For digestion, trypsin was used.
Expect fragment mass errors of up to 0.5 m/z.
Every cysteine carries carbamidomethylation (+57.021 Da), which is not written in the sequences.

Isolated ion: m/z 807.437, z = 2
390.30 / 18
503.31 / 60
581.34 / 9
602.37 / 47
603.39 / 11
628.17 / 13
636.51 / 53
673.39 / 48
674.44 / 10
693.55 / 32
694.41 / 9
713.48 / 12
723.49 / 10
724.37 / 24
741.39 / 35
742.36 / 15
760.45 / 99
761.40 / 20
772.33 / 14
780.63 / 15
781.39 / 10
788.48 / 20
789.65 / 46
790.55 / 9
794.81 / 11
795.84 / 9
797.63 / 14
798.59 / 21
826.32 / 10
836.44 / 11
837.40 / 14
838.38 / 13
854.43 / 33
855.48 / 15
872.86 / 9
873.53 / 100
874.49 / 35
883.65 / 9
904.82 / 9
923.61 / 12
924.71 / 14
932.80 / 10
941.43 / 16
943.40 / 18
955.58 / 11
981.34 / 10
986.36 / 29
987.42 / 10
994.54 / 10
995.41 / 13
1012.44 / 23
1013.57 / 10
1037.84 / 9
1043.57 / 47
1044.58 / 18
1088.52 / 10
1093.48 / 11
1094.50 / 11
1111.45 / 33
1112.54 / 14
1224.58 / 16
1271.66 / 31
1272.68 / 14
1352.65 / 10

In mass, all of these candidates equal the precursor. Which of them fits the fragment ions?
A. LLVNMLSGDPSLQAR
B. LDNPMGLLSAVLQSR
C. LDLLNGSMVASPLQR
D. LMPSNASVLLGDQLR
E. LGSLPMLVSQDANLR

Final answer: B, LDNPMGLLSAVLQSR. Matched b and y ions stand at 3 for A, 19 for B, 5 for C, 2 for D and 0 for E.

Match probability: 99%
Peak labels:
y8	873.53
y7	760.45
y4	503.31
y12++	636.51
y6	673.39
y5	602.37
y10	1043.57
y8 isotope	874.49
b7	741.39
b11	1111.45
b8	854.43
y13++	693.55
y12	1271.66
b7-NH3	724.37
b10	1012.44
precursor-H2O++	798.59
y7 isotope	761.40
y3	390.30
y10 isotope	1044.58
b12	1224.58
b9	941.43
b11 isotope	1112.54
b8-NH3	837.40
y12 isotope	1272.68
b10-NH3	995.41
b6	628.17
b8-H2O	836.44
b11-NH3	1094.50
b11-H2O	1093.48
y5 isotope	603.39
y6 isotope	674.44
b10 isotope	1013.57
b10-H2O	994.54
b13	1352.65